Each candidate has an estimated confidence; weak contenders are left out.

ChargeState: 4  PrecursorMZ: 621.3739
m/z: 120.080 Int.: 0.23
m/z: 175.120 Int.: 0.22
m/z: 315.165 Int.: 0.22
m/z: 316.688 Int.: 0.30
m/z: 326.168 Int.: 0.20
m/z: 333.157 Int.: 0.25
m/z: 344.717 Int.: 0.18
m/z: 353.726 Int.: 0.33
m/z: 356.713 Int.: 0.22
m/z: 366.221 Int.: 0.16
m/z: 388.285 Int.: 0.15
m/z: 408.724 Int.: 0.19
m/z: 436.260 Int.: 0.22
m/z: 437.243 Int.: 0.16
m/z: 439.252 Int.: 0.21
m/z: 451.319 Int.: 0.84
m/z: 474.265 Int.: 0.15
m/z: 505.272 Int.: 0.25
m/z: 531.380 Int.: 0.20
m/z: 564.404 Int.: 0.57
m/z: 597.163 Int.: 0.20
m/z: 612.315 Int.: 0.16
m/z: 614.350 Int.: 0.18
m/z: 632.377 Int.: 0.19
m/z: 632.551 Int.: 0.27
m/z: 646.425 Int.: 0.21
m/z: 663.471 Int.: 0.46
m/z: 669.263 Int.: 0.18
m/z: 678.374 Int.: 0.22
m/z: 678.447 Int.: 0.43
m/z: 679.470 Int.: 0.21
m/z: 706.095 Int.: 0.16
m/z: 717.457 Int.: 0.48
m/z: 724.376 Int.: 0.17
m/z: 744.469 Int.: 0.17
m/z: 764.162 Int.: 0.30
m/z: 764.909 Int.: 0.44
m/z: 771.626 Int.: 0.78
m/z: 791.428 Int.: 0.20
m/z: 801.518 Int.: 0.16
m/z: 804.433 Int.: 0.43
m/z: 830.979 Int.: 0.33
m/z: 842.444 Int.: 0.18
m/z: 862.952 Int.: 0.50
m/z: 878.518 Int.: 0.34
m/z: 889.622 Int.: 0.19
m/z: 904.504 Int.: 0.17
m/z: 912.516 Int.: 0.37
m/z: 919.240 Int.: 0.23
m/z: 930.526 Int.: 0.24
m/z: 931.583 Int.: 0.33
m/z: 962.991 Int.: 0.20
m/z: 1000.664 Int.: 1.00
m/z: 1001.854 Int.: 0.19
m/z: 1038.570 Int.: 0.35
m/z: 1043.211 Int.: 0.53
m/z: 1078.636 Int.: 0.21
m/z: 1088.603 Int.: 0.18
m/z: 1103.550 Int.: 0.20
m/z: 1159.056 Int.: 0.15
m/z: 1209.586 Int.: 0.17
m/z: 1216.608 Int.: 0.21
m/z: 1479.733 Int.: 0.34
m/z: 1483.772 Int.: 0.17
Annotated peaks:
y1 451.319
y2 564.404
b4 717.457
y3 663.471
b6 931.583
F immonium 120.080
b7 1078.636
b2 531.380
Possible sequences:
* (+304.21)-LIEGLTFQGLNSLEVLK(+304.21), probability 0.90
Chemical formula: C102[13C]14H194N22[15N]4O32
Calculated monoisotopic mass: 2481.4704 Da
Backbone bonds with an ion: 7 of 16
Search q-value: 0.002
Protein: Leucine-rich repeats and immunoglobulin-like domains protein 1 (LRIG1, Q96JA1)
Residues: 225-241
Neutral mass: 2481.466 Da
Order not shown by the fragments: L1-I2, E3-G4, L5-T6, Q8-E14

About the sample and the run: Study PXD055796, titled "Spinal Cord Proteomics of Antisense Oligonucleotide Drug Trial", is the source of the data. The sample comes from Homo sapiens. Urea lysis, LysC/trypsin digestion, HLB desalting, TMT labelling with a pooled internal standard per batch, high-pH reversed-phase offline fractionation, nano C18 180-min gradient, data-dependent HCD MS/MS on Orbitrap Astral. The sample: run type: fraction series; material: spinal cord tissue; extract: high-pH reversed-phase peptide fraction; fraction: 28. Protease: trypsin. Instrument = Orbitrap Astral; fragmentation = HCD.